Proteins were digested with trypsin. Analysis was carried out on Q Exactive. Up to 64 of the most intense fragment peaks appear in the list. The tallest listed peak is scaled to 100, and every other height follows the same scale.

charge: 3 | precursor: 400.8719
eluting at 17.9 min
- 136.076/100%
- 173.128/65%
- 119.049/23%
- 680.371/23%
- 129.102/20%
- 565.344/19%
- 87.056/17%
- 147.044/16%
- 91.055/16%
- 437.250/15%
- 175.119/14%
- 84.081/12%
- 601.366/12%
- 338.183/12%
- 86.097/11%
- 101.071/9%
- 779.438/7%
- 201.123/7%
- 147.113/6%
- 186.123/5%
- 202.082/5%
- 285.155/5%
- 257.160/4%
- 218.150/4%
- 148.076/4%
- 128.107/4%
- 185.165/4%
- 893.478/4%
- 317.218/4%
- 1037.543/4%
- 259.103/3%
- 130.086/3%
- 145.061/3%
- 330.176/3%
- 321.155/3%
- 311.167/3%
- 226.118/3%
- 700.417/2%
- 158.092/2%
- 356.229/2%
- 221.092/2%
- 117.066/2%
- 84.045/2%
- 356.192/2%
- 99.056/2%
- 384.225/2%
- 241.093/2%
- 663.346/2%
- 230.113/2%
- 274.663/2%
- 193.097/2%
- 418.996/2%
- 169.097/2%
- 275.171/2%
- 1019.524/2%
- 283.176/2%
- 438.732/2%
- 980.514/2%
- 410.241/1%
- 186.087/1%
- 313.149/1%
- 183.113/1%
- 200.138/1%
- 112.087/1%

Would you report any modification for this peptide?
No, nothing to report.

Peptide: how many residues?
Residue count: 10.

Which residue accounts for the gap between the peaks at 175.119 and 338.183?
Gap 163.064: tyrosine (Y), residue mass 163.063.

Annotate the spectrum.
175.119 → y1 +R
338.183 → y2 +Y
437.250 → y3 +V
565.344 → y4 +K
283.176 → y4++
680.371 → y5 +D
779.438 → y6 +V
893.478 → y7 +N
980.514 → y8 +S
1037.543 → y9 +G
221.092 → b2 +YG
158.092 → y1-NH3
321.155 → y2-NH3
274.663 → y4-NH3++
663.346 → y5-NH3
438.732 → y7-NH3++
1019.524 → y9-H2O
193.097 → a2
117.066 → int(GS-CO)
145.061 → int(GS)
202.082 → int(SN)
241.093 → int(GSN-H2O)
259.103 → int(GSN)
84.081 → imm. K-NH3
87.056 → imm. N
112.087 → imm. R-NH3
136.076 → imm. Y

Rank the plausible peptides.
YGSNVDKVYR (prob. 99%)

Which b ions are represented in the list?
b2.

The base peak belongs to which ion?
The ion imm. Y accounts for m/z 136.076: the immonium ion of tyrosine.

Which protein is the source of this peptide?
Glycerol-3-phosphate dehydrogenase (BG04_2825, A0A0B6ASZ3), residues 447 to 456.

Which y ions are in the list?
y1, y2, y3, y4, y5, y6, y7, y8 and y9.